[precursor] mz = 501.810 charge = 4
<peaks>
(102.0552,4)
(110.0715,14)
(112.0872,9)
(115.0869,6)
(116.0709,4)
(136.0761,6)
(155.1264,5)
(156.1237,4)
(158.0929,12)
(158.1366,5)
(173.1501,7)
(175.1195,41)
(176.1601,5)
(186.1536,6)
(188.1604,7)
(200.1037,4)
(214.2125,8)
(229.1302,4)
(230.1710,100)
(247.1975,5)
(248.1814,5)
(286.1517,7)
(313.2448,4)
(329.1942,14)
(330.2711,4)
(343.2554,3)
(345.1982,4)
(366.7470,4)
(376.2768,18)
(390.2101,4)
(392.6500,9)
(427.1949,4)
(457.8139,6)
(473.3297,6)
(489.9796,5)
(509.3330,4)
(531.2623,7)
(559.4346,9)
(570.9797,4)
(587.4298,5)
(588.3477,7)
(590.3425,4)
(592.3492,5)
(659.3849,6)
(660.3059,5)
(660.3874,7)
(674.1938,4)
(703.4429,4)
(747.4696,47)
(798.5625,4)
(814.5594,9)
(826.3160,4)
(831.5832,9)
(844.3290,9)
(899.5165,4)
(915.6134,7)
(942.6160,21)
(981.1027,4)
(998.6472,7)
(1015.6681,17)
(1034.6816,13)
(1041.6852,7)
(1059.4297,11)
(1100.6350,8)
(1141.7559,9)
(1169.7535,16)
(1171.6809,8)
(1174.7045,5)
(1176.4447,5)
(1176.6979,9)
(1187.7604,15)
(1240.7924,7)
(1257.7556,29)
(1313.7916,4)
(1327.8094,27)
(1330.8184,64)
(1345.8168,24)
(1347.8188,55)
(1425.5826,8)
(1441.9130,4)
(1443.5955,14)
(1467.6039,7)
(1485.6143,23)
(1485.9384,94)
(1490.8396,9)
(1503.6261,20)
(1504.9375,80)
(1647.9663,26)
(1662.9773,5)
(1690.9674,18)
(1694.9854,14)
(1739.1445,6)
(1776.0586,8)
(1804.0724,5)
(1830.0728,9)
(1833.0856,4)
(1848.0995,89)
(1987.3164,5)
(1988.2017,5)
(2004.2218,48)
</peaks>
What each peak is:
376.28,y1
747.47,y4
343.26,b1
814.56,b3
942.62,b4
1041.69,b5
1257.76,b7
2004.22,precursor
112.09,imm(R-NH3)
230.17,intact tag
Proposed peptide: (tmt)-LK(tmt)NQVTDTNRK(tmt)
Certainty: 90%
Competing matches: none in contention
Modifications: a TMT 6/10/11-plex tag on the N-terminus, a TMT 6/10/11-plex tag on K2 and a TMT 6/10/11-plex tag on K11
Calculated mass: 2003.2096 Da
Share of listed intensity explained: 21%
Bond coverage: 6 of 10
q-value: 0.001
From protein: Exocyst complex component 6B (EXOC6B, Q9Y2D4)
Position in protein: 92-102
Order taken from the database: K2-N3, T6-D7, T8-R10

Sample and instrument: Taxon: Homo sapiens. Recorded for this sample: strain: iPSC line with NKX2-1 GFP and SFTPC tdTomato reporters; material: iPSC-derived alveolar epithelial type 2 cells; genotype: doxycycline-inducible KRAS G12D in AAVS1; extract: whole proteome; tmt mix: doxycycline vs vehicle. Proteins were digested with trypsin. The peptides were measured on Q Exactive HF-X. Fragment m/z values are singly charged equivalents where a charge could be assigned, and as recorded otherwise.